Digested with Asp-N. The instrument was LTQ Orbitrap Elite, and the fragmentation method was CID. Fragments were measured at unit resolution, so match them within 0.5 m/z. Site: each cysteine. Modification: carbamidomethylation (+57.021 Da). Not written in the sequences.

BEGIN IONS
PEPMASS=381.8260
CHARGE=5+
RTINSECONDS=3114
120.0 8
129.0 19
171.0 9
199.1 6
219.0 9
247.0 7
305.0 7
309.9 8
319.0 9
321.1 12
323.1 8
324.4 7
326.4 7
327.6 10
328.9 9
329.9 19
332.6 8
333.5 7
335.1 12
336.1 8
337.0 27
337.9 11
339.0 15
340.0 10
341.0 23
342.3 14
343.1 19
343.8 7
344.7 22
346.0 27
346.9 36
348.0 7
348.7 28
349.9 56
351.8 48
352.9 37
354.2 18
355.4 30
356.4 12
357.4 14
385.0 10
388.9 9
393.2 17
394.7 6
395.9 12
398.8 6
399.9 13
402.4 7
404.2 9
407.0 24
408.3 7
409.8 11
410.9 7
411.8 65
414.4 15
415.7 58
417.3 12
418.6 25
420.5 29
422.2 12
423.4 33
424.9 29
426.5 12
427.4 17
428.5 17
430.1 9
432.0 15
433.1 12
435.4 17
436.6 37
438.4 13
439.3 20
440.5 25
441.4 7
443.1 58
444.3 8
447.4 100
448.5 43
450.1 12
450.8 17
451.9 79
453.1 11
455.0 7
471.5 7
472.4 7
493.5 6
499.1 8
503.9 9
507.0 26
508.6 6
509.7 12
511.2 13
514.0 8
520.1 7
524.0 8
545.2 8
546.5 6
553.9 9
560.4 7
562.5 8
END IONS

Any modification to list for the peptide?
None.

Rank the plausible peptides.
DMKGLKILIKAKGKCTT [high]

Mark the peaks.
447.4: y8^2, 411.8: y11^3, 507.0: b9^2, 503.9: y9^2, 120.0: y1, 545.2: b5, 560.4: y10^2, 247.0: b2

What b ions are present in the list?
b2, b5 and b9.

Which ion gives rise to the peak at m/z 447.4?
Ion y8^2 is the peak at m/z 447.4: the last 8 residues (KAKGKCTT), charge 2+.

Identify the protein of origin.
Aconitate hydratase, mitochondrial (SPAC24C9.06c, O13966), residues 584 to 600.

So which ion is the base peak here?
m/z 447.4 represents y8^2, namely the last 8 residues (KAKGKCTT), charge 2+.